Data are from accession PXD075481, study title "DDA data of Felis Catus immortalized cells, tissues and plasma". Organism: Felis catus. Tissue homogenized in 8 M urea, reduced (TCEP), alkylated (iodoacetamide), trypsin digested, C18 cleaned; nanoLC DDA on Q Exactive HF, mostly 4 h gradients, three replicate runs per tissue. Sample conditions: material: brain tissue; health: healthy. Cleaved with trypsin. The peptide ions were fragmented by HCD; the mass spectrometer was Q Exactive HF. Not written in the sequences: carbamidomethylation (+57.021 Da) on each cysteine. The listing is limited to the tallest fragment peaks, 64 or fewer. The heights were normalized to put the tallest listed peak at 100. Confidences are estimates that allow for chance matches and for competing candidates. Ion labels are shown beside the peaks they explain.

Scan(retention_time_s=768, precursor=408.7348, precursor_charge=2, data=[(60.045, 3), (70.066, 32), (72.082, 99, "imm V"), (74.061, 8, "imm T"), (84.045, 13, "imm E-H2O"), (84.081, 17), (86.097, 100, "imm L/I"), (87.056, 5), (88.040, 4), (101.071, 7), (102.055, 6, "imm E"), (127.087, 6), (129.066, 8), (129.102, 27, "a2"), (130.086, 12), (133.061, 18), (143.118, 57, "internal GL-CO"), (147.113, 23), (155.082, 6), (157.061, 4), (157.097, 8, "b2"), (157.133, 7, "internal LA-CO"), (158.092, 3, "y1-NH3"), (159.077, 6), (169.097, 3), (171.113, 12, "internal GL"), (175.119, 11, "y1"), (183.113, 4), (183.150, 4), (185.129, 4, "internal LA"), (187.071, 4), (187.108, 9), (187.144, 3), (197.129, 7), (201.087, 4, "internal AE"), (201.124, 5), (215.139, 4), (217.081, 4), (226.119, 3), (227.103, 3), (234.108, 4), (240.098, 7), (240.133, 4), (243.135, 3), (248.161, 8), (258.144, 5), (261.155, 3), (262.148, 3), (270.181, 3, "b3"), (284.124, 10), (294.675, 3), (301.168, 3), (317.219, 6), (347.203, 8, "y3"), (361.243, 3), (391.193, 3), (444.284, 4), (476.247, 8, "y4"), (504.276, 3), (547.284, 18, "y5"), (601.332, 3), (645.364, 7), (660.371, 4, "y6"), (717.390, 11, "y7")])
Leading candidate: VGLAEATR
Match probability: 0.99
PTMs: none; Formula: C34H61N11O12; Error: +6.0 ppm; Explained intensity: 59%; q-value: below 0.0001; From protein: Cathepsin D (A0ABI7W5T3); Location: 401-408; Organism: Felis catus